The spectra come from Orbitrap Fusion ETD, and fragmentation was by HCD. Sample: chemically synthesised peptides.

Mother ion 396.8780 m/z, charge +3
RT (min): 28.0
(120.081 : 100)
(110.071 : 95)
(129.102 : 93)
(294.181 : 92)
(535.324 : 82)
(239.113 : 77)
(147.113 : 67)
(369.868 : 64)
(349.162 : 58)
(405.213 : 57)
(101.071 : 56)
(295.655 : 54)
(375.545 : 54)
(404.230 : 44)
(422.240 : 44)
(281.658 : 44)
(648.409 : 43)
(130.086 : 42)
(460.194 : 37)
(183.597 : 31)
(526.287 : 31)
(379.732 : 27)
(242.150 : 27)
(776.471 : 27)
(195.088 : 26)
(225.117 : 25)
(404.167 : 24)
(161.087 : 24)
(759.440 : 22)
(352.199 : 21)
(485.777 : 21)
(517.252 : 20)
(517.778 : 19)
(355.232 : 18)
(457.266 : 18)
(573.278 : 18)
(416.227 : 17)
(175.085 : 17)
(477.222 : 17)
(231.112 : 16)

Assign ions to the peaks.
101.071 (imm Q), 110.071 (imm H), 120.081 (imm F), 129.102 (y1-H2O), 130.086 (y1-NH3), 147.113 (y1), 195.088 (internal GH), 242.150 (internal QL), 294.181 (y2), 349.162 (b4-CH4SO), 355.232 (internal QLL), 375.545 (precursor-CH4SO³⁺), 404.230 (y3-H2O), 405.213 (y3-NH3), 422.240 (y3), 457.266 (y7²⁺), 477.222 (b5-CH4SO), 485.777 (y8²⁺), 535.324 (y4), 648.409 (y5), 759.440 (y6-NH3), 776.471 (y6)

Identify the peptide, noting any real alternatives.
M(+15.99)AGHQLLQFK
Probability correct: 0.99

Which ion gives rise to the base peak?
Peak m/z 120.081 -> imm F: the immonium ion of phenylalanine.

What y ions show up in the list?
y1, y2, y3, y4, y5, y6, y7 and y8.

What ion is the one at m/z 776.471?
m/z 776.471 is y6: the last 6 residues (QLLQFK), charge 1+.